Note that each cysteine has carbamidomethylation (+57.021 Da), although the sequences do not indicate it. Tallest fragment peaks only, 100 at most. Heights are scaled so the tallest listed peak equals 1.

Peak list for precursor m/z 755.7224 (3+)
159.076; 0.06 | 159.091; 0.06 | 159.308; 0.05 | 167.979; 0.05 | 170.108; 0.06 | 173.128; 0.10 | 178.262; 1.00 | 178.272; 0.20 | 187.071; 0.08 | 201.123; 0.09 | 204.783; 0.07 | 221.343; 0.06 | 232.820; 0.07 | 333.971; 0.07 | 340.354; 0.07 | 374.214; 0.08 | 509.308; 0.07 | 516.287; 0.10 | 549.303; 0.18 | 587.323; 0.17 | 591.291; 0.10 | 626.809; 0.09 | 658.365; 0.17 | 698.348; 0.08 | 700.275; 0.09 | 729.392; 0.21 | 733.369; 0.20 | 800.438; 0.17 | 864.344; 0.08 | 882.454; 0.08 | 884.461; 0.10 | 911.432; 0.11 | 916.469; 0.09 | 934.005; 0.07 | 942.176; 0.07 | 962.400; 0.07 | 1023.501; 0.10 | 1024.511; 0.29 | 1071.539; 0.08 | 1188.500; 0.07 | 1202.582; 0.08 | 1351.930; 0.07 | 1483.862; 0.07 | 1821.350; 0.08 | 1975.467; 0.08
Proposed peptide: GLGPLAEATAAGDGAAAAAAAAAAGAAR
Posterior probability: 0.90
Modifications: none | Formula: C94H157N31O34 | Theoretical neutral mass: 2264.1509 Da | Precursor error: -2.4 ppm | Matched intensity: 18% | Bond coverage: 7 of 27 | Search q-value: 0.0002 | Neutral mass: 2264.145 Da
Peak assignments:
m/z 729.392: y9
m/z 658.365: y8
m/z 800.438: y10
m/z 587.323: y7
m/z 516.287: y6
m/z 374.214: y4
m/z 509.308: b6

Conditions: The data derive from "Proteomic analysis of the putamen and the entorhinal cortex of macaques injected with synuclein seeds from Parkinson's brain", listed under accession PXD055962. Sample details: organism: Papio (baboon). The protease used was trypsin. Acquired on Orbitrap Fusion Lumos with HCD.